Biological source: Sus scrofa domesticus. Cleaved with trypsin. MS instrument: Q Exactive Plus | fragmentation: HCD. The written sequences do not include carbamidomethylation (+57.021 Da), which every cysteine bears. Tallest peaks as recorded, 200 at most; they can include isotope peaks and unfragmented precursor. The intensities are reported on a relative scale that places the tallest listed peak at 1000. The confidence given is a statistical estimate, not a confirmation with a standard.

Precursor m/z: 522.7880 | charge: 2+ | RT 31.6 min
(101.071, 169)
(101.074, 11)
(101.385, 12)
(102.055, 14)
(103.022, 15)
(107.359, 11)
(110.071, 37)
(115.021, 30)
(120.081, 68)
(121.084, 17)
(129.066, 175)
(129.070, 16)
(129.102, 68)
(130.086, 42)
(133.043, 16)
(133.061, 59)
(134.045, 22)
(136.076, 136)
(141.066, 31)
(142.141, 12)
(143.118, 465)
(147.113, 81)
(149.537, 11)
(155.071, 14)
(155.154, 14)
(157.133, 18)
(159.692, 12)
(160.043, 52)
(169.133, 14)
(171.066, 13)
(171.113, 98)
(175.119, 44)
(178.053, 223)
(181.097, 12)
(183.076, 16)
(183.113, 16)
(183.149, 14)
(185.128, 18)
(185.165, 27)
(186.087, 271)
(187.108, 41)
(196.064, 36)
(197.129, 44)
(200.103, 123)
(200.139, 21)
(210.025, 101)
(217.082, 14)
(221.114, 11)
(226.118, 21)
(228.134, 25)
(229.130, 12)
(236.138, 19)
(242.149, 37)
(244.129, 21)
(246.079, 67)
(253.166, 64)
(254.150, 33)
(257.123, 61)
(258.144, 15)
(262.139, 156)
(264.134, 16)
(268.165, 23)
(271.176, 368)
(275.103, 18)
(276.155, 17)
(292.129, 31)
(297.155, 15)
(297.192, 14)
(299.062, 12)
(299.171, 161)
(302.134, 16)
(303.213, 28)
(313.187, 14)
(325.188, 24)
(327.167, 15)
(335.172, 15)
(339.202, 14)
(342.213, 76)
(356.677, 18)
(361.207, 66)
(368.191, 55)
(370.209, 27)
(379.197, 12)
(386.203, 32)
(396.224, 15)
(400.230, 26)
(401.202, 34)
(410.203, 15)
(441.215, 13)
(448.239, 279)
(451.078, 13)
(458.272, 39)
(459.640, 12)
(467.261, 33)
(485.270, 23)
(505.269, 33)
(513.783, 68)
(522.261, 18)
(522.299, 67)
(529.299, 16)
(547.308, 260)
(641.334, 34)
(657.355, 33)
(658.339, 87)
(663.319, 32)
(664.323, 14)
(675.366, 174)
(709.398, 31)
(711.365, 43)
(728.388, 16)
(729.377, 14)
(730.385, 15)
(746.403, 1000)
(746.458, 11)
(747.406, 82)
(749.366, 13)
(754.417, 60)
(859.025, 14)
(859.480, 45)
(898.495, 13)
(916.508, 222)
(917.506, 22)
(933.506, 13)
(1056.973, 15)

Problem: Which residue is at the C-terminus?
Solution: Lysine [K].

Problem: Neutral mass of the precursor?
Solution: That works out to 1043.561 Da: (m/z − 1.00728) × 2.

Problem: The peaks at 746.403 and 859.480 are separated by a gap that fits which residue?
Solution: Taking the difference yields 113.077, in agreement with leucine or isoleucine (L/I), residue mass 113.084.

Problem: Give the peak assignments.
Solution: 147.113 y1+ +K, 262.139 y2+ +D, 361.207 y3+ +V, 448.239 y4+ +S, 547.308 y5+ +V, 675.366 y6+ +Q, 746.403 y7+ +A, 859.480 y8+ +I, 916.508 y9+ +G, 129.066 b2+ +GA, 186.087 b3+ +G, 299.171 b4+ +I, 370.209 b5+ +A, 129.102 y1-H2O+, 130.086 y1-NH3+, 244.129 y2-H2O+, 529.299 y5-H2O+, 657.355 y6-H2O+, 658.339 y6-NH3+, 728.388 y7-H2O+, 729.377 y7-NH3+, 898.495 y9-H2O+, 485.270 y10-H2O++, 101.071 a2+, 271.176 a4+, 342.213 a5+, 513.783 parent-H2O++, 143.118 internal GI-CO, 157.133 internal IA-CO, 171.113 internal GI, 185.128 internal IA, 187.108 internal VS, 200.103 internal AQ, 200.139 internal QV-CO, 228.134 internal QV, 242.149 internal AGI, 302.134 internal SVD, 313.187 internal IAQ, 386.203 internal AQVS, 401.202 internal VSVD, 747.406 y7+ iso1, 917.506 y9+ iso1

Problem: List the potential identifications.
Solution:
1. GAGIAQVSVDK 0.99